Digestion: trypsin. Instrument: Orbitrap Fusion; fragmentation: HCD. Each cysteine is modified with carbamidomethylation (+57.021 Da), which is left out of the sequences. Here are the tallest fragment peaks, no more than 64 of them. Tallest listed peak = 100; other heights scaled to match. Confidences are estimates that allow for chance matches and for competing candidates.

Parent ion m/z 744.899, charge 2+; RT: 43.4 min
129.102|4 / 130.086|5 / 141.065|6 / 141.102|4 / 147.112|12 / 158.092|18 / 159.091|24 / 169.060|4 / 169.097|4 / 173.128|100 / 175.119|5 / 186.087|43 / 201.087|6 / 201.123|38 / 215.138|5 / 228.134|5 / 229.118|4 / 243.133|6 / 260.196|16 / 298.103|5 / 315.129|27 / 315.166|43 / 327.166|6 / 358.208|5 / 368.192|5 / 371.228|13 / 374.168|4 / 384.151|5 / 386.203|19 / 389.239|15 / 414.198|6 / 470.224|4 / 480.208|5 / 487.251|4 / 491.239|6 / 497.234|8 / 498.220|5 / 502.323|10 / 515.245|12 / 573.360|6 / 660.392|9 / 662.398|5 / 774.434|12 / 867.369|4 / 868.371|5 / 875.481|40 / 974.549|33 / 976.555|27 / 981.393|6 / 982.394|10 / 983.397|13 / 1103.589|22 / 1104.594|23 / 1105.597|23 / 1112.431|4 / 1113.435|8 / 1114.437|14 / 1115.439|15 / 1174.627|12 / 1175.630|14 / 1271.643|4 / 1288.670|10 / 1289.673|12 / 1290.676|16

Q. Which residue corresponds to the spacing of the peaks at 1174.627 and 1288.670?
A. The spacing of 114.043 matches asparagine (N), whose residue mass is 114.043.

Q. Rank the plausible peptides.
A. SINAEVTNSAIELK - 99%

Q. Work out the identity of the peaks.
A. y1-H2O (129.102) | y1-NH3 (130.086) | y1 (147.112) | internal NA-CO (158.092) | a2 (173.128) | internal NA (186.087) | internal AE (201.087) | b2 (201.123) | internal IE-CO (215.138) | internal IN (228.134) | internal EV (229.118) | internal IE (243.133) | y2 (260.196) | internal NAE (315.129) | b3 (315.166) | a4 (358.208) | b4-H2O (368.192) | y3-H2O (371.228) | internal TNSA (374.168) | b4 (386.203) | y3 (389.239) | internal NAEV (414.198) | a5 (487.251) | b5-H2O (497.234) | b5-NH3 (498.220) | y4 (502.323) | b5 (515.245) | y5 (573.360) | y6 (660.392) | y7 (774.434) | y8 (875.481) | y9 (974.549) | y10 (1103.589) | y10 13C (1104.594) | y10 13C2 (1105.597) | y11 (1174.627) | y11 13C (1175.630) | y12-NH3 (1271.643) | y12 (1288.670) | y12 13C (1289.673) | y12 13C2 (1290.676)

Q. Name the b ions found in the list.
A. b2, b3, b4 and b5.

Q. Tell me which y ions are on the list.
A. y1, y2, y3, y4, y5, y6, y7, y8, y9, y10, y11 and y12.

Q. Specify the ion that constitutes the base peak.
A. m/z 173.128 is due to a2, that is, the first 2 residues (SI), charge 1+, minus CO.

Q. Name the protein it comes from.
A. Endoribonuclease YicC (yicC, P23839), residues 260 to 273.